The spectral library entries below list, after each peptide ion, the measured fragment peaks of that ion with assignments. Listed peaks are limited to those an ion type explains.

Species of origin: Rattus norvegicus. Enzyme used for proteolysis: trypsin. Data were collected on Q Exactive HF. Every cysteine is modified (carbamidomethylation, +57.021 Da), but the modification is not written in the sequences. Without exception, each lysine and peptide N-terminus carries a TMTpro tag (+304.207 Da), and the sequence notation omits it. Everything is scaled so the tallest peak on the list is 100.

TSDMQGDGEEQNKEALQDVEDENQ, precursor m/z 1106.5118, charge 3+
pico m/z 147.076, int. 22 (y1)
pico m/z 187.108, int. 6 (internal-DV-CO)
pico m/z 215.102, int. 5 (internal-DV)
pico m/z 217.082, int. 6 (internal-ED-CO)
pico m/z 227.066, int. 19 (internal-ED-H2O)
pico m/z 244.093, int. 31 (y2-NH3)
pico m/z 245.077, int. 18 (internal-ED)
pico m/z 261.119, int. 36 (y2)
pico m/z 305.214, int. 14 (intact tag)
pico m/z 343.161, int. 6 (internal-QDV)
pico m/z 344.145, int. 7 (internal-DVE)
pico m/z 356.109, int. 7 (internal-EDE-H2O)
pico m/z 357.177, int. 8 (internal-LQD)
pico m/z 359.120, int. 8 (internal-DEN)
pico m/z 374.119, int. 5 (internal-EDE)
pico m/z 406.262, int. 14 (b1)
pico m/z 459.170, int. 6 (internal-DVED)
pico m/z 488.162, int. 12 (y4-NH3)
pico m/z 493.294, int. 6 (b2)
pico m/z 608.321, int. 55 (b3)
pico m/z 617.204, int. 5 (y5-NH3)
pico m/z 634.231, int. 5 (y5)
pico m/z 739.361, int. 35 (b4)
pico m/z 804.453, int. 5 (internal-EQNK)
pico m/z 839.424, int. 8 (a5)
pico m/z 867.419, int. 51 (b5)
pico m/z 924.442, int. 14 (b6)
pico m/z 1039.468, int. 60 (b7)
pico m/z 1096.491, int. 16 (b8)
pico m/z 1225.531, int. 23 (b9)
pico m/z 1354.575, int. 18 (b10)
pico m/z 1482.635, int. 10 (b11)
pico m/z 1596.675, int. 10 (b12)
pico m/z 2000.983, int. 16 (a13)
pico m/z 2010.964, int. 7 (b13-H2O)
pico m/z 2028.978, int. 52 (b13)
pico m/z 2130.026, int. 17 (a14)
pico m/z 2140.003, int. 21 (b14-H2O)
pico m/z 2158.021, int. 91 (b14)
pico m/z 2201.060, int. 14 (a15)
pico m/z 2212.037, int. 22 (b15-NH3)
pico m/z 2229.058, int. 100 (b15)
pico m/z 2314.146, int. 14 (a16)
pico m/z 2324.124, int. 18 (b16-H2O)
pico m/z 2342.142, int. 60 (b16)
pico m/z 2470.200, int. 30 (b17)
pico m/z 2568.207, int. 23 (b18-NH3)
pico m/z 2585.228, int. 67 (b18)
pico m/z 2684.299, int. 15 (b19)
pico m/z 2813.338, int. 10 (b20)
pico m/z 2928.373, int. 7 (b21)
Probability: 99%

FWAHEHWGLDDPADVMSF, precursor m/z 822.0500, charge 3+
pico m/z 110.071, int. 4 (imm. H)
pico m/z 120.081, int. 5 (imm. F)
pico m/z 141.102, int. 1 (internal-PA-CO)
pico m/z 159.092, int. 1 (imm. W)
pico m/z 166.086, int. 8 (y1)
pico m/z 169.097, int. 1 (internal-PA)
pico m/z 191.085, int. 3 (internal-MS-CO)
pico m/z 219.080, int. 4 (internal-MS)
pico m/z 235.108, int. 1 (y2-H2O)
pico m/z 253.118, int. 11 (y2)
pico m/z 284.124, int. 12 (internal-DPA)
pico m/z 383.192, int. 1 (internal-PADV)
pico m/z 384.159, int. 1 (y3)
pico m/z 399.151, int. 2 (internal-DDPA)
pico m/z 452.283, int. 3 (b1)
pico m/z 638.362, int. 3 (b2)
pico m/z 709.399, int. 6 (b3)
pico m/z 818.464, int. 2 (a4)
pico m/z 846.458, int. 6 (b4)
pico m/z 947.507, int. 2 (a5)
pico m/z 975.501, int. 13 (b5)
pico m/z 1084.565, int. 7 (a6)
pico m/z 1112.560, int. 17 (b6)
pico m/z 1270.644, int. 7 (a7)
pico m/z 1298.639, int. 9 (b7)
pico m/z 1355.661, int. 14 (b8)
pico m/z 1440.750, int. 4 (a9)
pico m/z 1468.745, int. 8 (b9)
pico m/z 1583.771, int. 20 (b10)
pico m/z 1680.787, int. 12 (b11-H2O)
pico m/z 1698.798, int. 100 (b11)
pico m/z 1795.851, int. 9 (b12)
pico m/z 1838.894, int. 1 (a13)
pico m/z 1848.876, int. 2 (b13-H2O)
pico m/z 1866.889, int. 5 (b13)
pico m/z 1963.906, int. 4 (b14-H2O)
pico m/z 1981.916, int. 47 (b14)
pico m/z 2052.986, int. 1 (a15)
pico m/z 2080.983, int. 2 (b15)
Probability: 99%